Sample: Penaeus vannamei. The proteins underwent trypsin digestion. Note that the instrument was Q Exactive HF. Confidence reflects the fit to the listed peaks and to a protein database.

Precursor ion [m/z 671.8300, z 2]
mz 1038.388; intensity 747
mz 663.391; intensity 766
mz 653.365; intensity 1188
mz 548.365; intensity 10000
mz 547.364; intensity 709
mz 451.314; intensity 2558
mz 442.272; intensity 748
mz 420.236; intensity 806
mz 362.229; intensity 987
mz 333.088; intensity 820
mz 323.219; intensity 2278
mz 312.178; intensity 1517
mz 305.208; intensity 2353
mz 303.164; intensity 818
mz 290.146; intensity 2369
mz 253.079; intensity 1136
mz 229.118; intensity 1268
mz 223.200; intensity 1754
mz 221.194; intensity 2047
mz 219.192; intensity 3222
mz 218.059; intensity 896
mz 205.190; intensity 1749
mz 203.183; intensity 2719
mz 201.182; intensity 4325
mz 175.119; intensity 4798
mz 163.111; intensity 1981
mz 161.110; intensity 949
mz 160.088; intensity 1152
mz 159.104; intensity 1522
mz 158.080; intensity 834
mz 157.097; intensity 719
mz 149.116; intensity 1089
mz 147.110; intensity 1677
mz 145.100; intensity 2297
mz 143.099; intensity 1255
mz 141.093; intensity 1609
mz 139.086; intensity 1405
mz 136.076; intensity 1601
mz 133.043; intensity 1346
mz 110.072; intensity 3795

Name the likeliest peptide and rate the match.
LDGC(+57.02)YADPK(+304.21) (0.98)

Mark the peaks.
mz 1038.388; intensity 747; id ?
mz 663.391; intensity 766; id y3
mz 653.365; intensity 1188; id ?
mz 548.365; intensity 10000; id y2
mz 547.364; intensity 709; id ?
mz 451.314; intensity 2558; id y1
mz 442.272; intensity 748; id ?
mz 420.236; intensity 806; id ?
mz 362.229; intensity 987; id ?
mz 333.088; intensity 820; id int. DGC(+57.02)
mz 323.219; intensity 2278; id ?
mz 312.178; intensity 1517; id ?
mz 305.208; intensity 2353; id ?
mz 303.164; intensity 818; id ?
mz 290.146; intensity 2369; id ?
mz 253.079; intensity 1136; id ?
mz 229.118; intensity 1268; id b2
mz 223.200; intensity 1754; id ?
mz 221.194; intensity 2047; id ?
mz 219.192; intensity 3222; id ?
mz 218.059; intensity 896; id ?
mz 205.190; intensity 1749; id ?
mz 203.183; intensity 2719; id ?
mz 201.182; intensity 4325; id ?
mz 175.119; intensity 4798; id ?
mz 163.111; intensity 1981; id ?
mz 161.110; intensity 949; id ?
mz 160.088; intensity 1152; id ?
mz 159.104; intensity 1522; id ?
mz 158.080; intensity 834; id ?
mz 157.097; intensity 719; id ?
mz 149.116; intensity 1089; id ?
mz 147.110; intensity 1677; id ?
mz 145.100; intensity 2297; id ?
mz 143.099; intensity 1255; id ?
mz 141.093; intensity 1609; id ?
mz 139.086; intensity 1405; id ?
mz 136.076; intensity 1601; id imm. Y
mz 133.043; intensity 1346; id imm. C(cam)
mz 110.072; intensity 3795; id ?

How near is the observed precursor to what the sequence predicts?
Theoretical m/z = 671.8344, thus error = -6.5 ppm.

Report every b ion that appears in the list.
b2.